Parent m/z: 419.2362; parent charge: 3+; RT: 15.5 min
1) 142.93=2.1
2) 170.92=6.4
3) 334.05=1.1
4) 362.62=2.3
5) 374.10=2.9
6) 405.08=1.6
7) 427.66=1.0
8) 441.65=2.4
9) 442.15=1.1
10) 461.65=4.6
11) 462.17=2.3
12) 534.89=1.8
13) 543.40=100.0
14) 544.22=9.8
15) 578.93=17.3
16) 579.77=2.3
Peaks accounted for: y3 at 374.10 | y8++ at 461.65 | y9++ at 543.40 | y9+++ at 362.62 | y10++ at 578.93 | b2 at 170.92 | b3 at 334.05 | b8++ at 441.65 | a2 at 142.93
Likeliest peptide: VAYLHQGIAQR (99%)
Precursor mass error: +2.8 ppm; Intensity explained: 87%; Bonds covered: 4 of 10; Order taken from the database: L4-I8, A9-R11

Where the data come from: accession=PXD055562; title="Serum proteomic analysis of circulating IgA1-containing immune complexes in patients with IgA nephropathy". The study asks which serum proteins travel with IgA1 in circulating immune complexes in IgA nephropathy. Serum IgA1 from patients and healthy controls was purified and separated by size exclusion chromatography into three molecular forms: immune complexes, polymeric IgA1 and monomeric IgA1. Each form was proteolytically digested and its proteome profiled by LC-MS. Sample details: organism: Homo sapiens; material: blood serum; extract: polymeric IgA1 fraction. Protease: trypsin. The experiment used LTQ Orbitrap Velos as its mass spectrometer. Fragments were measured at unit resolution, so match them within 0.5 m/z.